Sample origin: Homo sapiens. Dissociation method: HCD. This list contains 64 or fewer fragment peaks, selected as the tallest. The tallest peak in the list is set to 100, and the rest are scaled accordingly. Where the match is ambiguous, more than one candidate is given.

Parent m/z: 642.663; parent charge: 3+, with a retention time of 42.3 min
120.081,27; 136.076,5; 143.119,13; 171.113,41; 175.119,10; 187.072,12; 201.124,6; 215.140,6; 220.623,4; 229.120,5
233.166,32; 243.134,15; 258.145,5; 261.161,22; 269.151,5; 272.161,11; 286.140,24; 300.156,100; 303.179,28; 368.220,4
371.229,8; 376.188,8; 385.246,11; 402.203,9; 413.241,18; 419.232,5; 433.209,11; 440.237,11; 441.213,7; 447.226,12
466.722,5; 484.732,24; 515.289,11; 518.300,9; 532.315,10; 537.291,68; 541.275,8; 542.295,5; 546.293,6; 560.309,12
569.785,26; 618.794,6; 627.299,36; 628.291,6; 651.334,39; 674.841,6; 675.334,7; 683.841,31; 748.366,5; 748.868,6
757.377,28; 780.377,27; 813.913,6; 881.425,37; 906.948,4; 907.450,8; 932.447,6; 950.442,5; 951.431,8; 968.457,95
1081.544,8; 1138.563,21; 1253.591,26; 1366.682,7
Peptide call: LGELFLDGLSTENPHGAR
Probability: 0.99
Modified residues: none
Calculated mass: 1924.9643 Da
Intensity explained: 93%
Interpreted peaks: 120.081 [Imm-F], 143.119 [a2], 171.113 [b2], 175.119 [y1], 187.072 [int GE], 201.124 [int LS], 215.140 [int EL-CO], 220.623 [y4++], 229.120 [int LD], 233.166 [int LF-CO], 243.134 [int EL], 258.145 [int GLS], 261.161 [int LF], 269.151 [y5++], 272.161 [a3], 286.140 [int LDG], 300.156 [b3], 303.179 [y3], 376.188 [int FLD], 385.246 [a4], 413.241 [b4], 433.209 [int FLDG], 440.237 [y4], 441.213 [y8++], 447.226 [int GELF], 484.732 [y9++], 532.315 [a5], 537.291 [y5], 541.275 [y10++], 542.295 [b5-H2O], 560.309 [b5], 569.785 [y11++], 627.299 [y12++], 651.334 [y6], 674.841 [y13-H2O++], 675.334 [y13-NH3++], 683.841 [y13++], 748.366 [y14-H2O++], 748.868 [y14-NH3++], 757.377 [y14++], 780.377 [y7], 813.913 [y15++], 881.425 [y8], 906.948 [y17++], 907.450 [y17++ 13C], 950.442 [y9-H2O], 951.431 [y9-NH3], 968.457 [y9], 1081.544 [y10], 1138.563 [y11], 1253.591 [y12], 1366.682 [y13]